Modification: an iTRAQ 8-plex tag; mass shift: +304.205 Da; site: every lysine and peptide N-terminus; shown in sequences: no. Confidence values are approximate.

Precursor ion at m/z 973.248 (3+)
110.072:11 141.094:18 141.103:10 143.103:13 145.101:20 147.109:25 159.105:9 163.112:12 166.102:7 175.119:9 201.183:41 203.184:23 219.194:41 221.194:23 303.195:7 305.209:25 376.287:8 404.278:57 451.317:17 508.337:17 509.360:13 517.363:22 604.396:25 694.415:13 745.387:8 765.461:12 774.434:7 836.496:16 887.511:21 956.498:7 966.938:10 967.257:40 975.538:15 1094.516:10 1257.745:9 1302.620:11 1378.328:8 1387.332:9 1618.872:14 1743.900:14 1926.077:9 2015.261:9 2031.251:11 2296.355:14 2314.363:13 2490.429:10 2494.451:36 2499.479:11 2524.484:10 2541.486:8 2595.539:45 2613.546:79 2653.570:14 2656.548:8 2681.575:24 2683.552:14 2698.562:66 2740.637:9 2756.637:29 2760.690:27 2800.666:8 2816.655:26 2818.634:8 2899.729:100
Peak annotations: none
Matches: unidentified
Neutral mass: 2916.722 Da

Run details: The specimen is from Homo sapiens. Sample conditions: material: wound scraping; clinical group: neuropathic diabetic foot ulcer. The digesting enzyme was trypsin. Run on Q Exactive. Note that fragments of known charge are reported as if singly charged.